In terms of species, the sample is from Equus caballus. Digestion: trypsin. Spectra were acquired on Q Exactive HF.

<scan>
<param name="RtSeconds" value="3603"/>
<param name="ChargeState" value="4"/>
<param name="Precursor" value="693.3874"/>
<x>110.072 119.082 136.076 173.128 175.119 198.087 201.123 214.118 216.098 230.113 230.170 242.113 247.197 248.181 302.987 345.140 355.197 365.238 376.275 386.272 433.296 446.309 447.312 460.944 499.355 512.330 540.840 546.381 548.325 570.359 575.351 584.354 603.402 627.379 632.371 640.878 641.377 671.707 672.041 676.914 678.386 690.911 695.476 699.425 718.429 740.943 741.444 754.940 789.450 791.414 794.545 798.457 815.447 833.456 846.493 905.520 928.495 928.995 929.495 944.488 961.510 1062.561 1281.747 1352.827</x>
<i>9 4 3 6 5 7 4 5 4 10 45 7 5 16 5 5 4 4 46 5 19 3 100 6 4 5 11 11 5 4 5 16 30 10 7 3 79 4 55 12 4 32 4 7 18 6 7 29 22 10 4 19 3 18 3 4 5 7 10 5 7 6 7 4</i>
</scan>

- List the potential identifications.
  (tmt)-RIPVVTQGSNVQSLTQDDGVAK(tmt) (confident)

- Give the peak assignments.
  447.312 [y2+]; 641.377 [b10++]; 376.275 [y1+]; 230.170 [whole tag]; 690.911 [b11++]; 603.402 [y4+]; 754.940 [b12++]; 789.450 [b13-H2O++]; 798.457 [b13++]; 718.429 [y5+]; 833.456 [y6+]; 584.354 [b9++]; 540.840 [b8++]; 546.381 [y3+]; 230.113 [internal TQ]; 632.371 [b10-H2O++]; 961.510 [y7+]; 1281.747 [b10+]; 198.087 [internal QS-H2O]; 1062.561 [y8+]; 173.128 [internal VT-CO]; 575.351 [b9-H2O++]; 345.140 [internal TQD]; 214.118 [internal NV]; 944.488 [y7-NH3+]; 512.330 [b7++]; 386.272 [b1+]; 794.545 [b5+]; 216.098 [internal QS]; 695.476 [b4+]; 499.355 [b2+]; 201.123 [internal VT]; 905.520 [b15++]; 815.447 [y6-H2O+]